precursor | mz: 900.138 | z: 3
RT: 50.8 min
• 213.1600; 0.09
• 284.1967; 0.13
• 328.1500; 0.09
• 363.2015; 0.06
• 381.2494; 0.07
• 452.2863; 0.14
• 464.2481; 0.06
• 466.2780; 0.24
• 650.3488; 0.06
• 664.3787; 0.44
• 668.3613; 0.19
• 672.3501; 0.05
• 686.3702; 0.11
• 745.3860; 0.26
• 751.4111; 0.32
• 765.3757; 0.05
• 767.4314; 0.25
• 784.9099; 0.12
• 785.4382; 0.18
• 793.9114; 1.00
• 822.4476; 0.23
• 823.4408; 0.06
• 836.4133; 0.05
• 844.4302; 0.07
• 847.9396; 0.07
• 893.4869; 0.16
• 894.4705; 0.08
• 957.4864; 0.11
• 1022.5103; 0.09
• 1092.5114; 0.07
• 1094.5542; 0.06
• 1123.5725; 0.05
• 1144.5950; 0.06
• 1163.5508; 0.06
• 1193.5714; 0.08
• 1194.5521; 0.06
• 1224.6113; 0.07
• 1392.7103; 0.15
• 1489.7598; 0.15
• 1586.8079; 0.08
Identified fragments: {"b2": 213.1600, "b3": 284.1967, "internal PET": 328.1500, "internal PPPA": 363.2015, "internal PPPAT": 464.2481, "y4": 466.2780, "y6": 664.3787, "b7-H2O": 668.3613, "b7": 686.3702, "y15++": 745.3860, "y7": 751.4111, "b8-H2O": 767.4314, "y16-H2O++": 784.9099, "b8": 785.4382, "y16++": 793.9114, "y8": 822.4476, "y17++": 844.4302, "y9": 893.4869, "prec-NH3+++": 894.4705, "y19++": 957.4864, "y11": 1123.5725, "y12": 1224.6113, "y14": 1392.7103, "y15": 1489.7598, "y16": 1586.8079}
Peptide matches: {"VLAVDTSVPETPPPATTEAASPTPPPR": "very strong"}
PTMs: none
Chemical formula: C119H192N30O41
Explained intensity: 82%
Protein match: Glycogenin (PSYICH_LOCUS4187, A0A9P0CGW5)
Protein positions: 929-955
Neutral mass: 2697.392 Da

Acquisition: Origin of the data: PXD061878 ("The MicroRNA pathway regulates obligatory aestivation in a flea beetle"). Sampled organism(s): Psylliodes chrysocephalus. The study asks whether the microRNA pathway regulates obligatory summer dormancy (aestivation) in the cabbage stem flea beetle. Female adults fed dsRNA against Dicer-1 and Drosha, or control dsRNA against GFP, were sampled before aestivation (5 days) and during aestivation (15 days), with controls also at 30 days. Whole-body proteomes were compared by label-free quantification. Recorded for this sample: material: whole body, adult females (pool of 4). Proteins were digested with trypsin. Mass spectrometer Q Exactive, fragmentation HCD.